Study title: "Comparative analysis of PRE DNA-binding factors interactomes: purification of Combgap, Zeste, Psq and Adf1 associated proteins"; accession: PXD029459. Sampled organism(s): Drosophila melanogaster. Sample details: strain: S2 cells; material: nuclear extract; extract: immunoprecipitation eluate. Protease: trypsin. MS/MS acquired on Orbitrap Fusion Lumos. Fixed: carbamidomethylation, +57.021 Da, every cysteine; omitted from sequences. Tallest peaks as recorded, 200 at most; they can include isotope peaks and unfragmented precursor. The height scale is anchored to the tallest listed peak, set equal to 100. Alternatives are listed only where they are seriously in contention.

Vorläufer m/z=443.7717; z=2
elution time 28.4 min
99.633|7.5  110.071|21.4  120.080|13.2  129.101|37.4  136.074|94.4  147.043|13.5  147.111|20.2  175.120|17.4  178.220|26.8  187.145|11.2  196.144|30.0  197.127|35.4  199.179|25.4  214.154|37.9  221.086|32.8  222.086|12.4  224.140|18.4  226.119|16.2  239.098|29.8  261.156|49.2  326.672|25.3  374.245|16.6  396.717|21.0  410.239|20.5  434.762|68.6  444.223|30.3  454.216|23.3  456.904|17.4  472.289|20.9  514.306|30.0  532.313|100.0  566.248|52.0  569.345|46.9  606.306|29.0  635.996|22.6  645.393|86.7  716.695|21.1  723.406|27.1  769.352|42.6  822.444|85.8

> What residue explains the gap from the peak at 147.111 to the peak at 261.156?
Gap of 114.045 observed, consistent with residue mass 114.043 for asparagine (N).

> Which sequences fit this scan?
#1 QLLGTINK, high, 98%

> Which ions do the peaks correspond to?
129.101,y1-H2O
147.111,y1
214.154,a2
224.140,b2-H2O
261.156,y2
374.245,y3
434.762,p-H2O²⁺
514.306,y5-H2O
532.313,y5
645.393,y6
723.406,b7-NH3

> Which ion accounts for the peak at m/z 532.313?
At m/z 532.313: y5, corresponding to the last 5 residues (GTINK), charge 1+.

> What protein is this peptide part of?
Methionine aminopeptidase 2 (und, O61540), residues 371 to 378.